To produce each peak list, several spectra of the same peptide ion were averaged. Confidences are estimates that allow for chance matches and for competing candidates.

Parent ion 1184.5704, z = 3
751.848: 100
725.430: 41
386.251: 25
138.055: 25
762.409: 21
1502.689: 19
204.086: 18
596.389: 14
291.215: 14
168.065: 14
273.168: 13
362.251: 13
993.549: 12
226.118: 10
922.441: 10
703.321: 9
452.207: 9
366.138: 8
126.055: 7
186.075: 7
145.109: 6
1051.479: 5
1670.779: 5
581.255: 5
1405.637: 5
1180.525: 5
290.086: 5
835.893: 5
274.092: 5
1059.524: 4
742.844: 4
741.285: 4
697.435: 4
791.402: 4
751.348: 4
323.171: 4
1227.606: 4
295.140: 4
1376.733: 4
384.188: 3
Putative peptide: [iTRAQ4plex]-QLPLEPGNPTGQIS[Phospho]PQPAPPQEEC[Carbamidomethyl]PSSEAK[iTRAQ4plex] (prob. 95%); or [iTRAQ4plex]-QLPLEPGNPT[Phospho]GQISPQPAPPQEEC[Carbamidomethyl]PSSEAK[iTRAQ4plex] (prob. 5%)
Formula: C144[13C]6H240N39[15N]2O54PS
Theoretical neutral mass: 3550.6895 Da
Residues whose order the peaks leave open: P3-L4, P6-N8, P9-Q12, I13-Q16, P17-A18, P20-Q21, P25-E28
Peak identities for the first candidate:
y12++ 751.848
b5+ 725.430
b2+ 386.251
y6+ 762.409
y12+ 1502.689
b4+ 596.389
y1+ 291.215
b1+ 273.168
y2+ 362.251
b8+ 993.549
int(PQ) 226.118
y7+ 922.441
y11++ 703.321
int(PPQE) 452.207
tag ion 145.109
y8+ 1051.479
y14+ 1670.779
int(PPQEE) 581.255
y11+ 1405.637
y9+ 1180.525
y14++ 835.893
y12-H2O++ 742.844
int(PPQEEC[Carbamidomethyl]) 741.285
a5+ 697.435
int(PQP) 323.171
b12+ 1376.733
int(PTGQ) 384.188

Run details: Sample species: Mus musculus. The spectra were recorded with HCD fragmentation.